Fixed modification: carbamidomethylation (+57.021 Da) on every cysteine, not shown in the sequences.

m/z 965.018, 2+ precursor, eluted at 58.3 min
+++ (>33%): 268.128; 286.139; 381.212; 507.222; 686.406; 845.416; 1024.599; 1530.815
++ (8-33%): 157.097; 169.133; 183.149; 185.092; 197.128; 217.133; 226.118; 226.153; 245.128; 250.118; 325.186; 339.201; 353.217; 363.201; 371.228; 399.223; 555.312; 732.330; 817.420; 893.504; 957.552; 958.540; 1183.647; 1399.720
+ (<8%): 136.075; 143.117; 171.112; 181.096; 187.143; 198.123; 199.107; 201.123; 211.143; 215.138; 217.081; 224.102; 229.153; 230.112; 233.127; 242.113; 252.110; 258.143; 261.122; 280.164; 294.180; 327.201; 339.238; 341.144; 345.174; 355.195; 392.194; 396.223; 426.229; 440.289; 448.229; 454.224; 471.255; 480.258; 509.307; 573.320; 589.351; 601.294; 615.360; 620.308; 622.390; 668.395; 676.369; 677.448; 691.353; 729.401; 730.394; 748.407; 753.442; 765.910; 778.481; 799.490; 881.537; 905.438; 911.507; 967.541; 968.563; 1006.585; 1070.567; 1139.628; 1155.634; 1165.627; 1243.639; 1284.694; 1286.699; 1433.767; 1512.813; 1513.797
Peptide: SPTIPFFDPQIPKLTDL
Conf.: 0.99
Share of listed intensity explained: 69%; Protein: Beta-casein (CSN2, P05814); Protein's organism: Homo sapiens
Peak labels:
157.097: a2
171.112: internal PT-CO
181.096: internal PT-H2O
183.149: internal IP-CO
185.092: b2
187.143: internal TI-CO
197.128: internal TI-H2O
198.123: internal PQ-CO
199.107: internal PT
211.143: internal IP
215.138: internal TI
217.081: internal TD
217.133: internal PF-CO
226.118: internal PQ
226.153: internal PK
245.128: internal PF
258.143: a3
268.128: b3-H2O
286.139: b3
339.201: internal PQI
339.238: internal IPK
341.144: internal DPQ
371.228: a4
381.212: b4-H2O
392.194: internal PFF
399.223: b4
507.222: internal PFFD
555.312: internal PKLTD
589.351: y5
668.395: y6-H2O
686.406: y6
732.330: internal PFFDPQ
765.910: y13²⁺
799.490: y7
905.438: b8
1006.585: y9-H2O
1024.599: y9
1139.628: y10
1243.639: b11
1286.699: y11
1433.767: y12
1512.813: y13-H2O
1513.797: y13-NH3
1530.815: y13

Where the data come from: Sample species: Homo sapiens. Fragmentation by HCD.